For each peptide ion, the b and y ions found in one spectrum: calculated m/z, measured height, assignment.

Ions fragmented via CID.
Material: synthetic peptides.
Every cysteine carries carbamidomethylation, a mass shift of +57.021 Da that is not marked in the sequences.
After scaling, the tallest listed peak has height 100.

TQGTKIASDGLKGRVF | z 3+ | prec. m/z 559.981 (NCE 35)
724.915:100[y14^2+] 388.742:37[y7^2+] 478.277:24[y4] 756.928:16[b15^2+] 606.372:13[y5] 902.458:13[b9]
645.880:12[y12^2+] 525.291:11[y10^2+] 696.404:10[y13^2+] 536.785:9[b11^2+] 581.833:9[y11^2+] 230.114:7[b2]
776.478:7[y7] 303.690:6[y5^2+] 489.772:5[y9^2+] 516.278:3[b5] 629.362:3[b6] 1049.574:3[y10]
287.135:2[b3] 446.256:2[y8^2+] 480.243:2[b10^2+] 700.399:2[b7] 707.394:2[b14^2+] 719.456:2[y6]
959.479:2[b10] 978.537:2[y9] 1072.563:2[b11] 315.184:1[b6^2+] 360.232:1[y6^2+] 421.256:1[y3]
788.944:1[y15^2+] 891.505:1[y8] 1162.658:1[y11]

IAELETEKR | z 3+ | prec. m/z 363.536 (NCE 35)
488.259:100[y8^2+] 452.740:83[y7^2+] 185.128:11[b2] 388.219:8[y6^2+] 303.214:3[y2] 267.156:2[y4^2+]
314.171:2[b3] 175.119:1[y1] 331.677:1[y5^2+]

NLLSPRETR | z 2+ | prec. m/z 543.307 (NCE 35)
810.447:100[b7] 276.167:75[y2] 525.303:15[b5] 429.743:8[y7^2+] 745.395:8[y6] 341.218:7[b3]
911.495:7[b8] 228.134:5[b2] 486.285:5[y8^2+] 858.479:5[y7] 175.119:4[y1] 329.685:4[y5^2+]
373.201:4[y6^2+] 658.363:4[y5] 681.404:4[b6] 405.209:3[y3] 428.250:3[b4] 405.727:2[b7^2+]
456.251:2[b8^2+]

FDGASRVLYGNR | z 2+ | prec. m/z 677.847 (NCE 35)
546.799:100[y10^2+] 721.399:4[y6] 509.247:3[y4] 622.331:3[y5] 1180.575:3[b11] 346.183:2[y3]
634.294:2[b6] 733.363:2[b7] 846.447:2[b8] 1009.510:2[b9] 604.313:1[y11^2+]